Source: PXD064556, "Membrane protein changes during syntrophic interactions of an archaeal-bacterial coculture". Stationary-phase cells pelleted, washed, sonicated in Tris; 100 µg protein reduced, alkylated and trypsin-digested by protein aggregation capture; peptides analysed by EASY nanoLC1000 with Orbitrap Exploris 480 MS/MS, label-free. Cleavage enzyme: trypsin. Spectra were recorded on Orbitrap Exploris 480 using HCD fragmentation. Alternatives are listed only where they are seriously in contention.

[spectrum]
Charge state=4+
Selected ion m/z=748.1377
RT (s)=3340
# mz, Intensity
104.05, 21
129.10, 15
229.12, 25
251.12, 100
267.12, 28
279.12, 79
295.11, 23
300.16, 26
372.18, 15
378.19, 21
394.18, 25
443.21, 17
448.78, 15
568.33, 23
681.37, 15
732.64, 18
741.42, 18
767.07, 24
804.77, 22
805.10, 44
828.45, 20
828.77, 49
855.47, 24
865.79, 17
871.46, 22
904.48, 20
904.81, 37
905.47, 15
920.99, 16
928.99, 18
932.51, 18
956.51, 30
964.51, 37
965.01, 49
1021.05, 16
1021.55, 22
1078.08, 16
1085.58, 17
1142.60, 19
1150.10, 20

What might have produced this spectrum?
1) MFVEALEEIAM(ox)DIAKEAADLSKHAGRK: 99%

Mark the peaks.
568.33 y5+ | 448.78 y8++ +LSK | 741.42 y14++ | 855.47 y16++ +DI | 928.99 y17++ +M(ox) | 964.51 y18++ +A | 1021.05 y19++ +I | 1085.58 y20++ +E | 1150.10 y21++ +E | 767.07 y21+++ | 804.77 y22+++ +L | 871.46 y24+++ +EA | 904.48 y25+++ +V | 279.12 b2+ +MF | 378.19 b3+ +V | 129.10 y1-H2O+ | 932.51 y18-CH4SO++ | 251.12 a2+ | 229.12 internal-VE | 300.16 internal-VEA | 372.18 internal-LEE | 443.21 internal-EALE | 104.05 imm(M) | 805.10 y22+++ iso1 | 904.81 y25+++ iso1 | 965.01 y18++ iso1 | 1021.55 y19++ iso1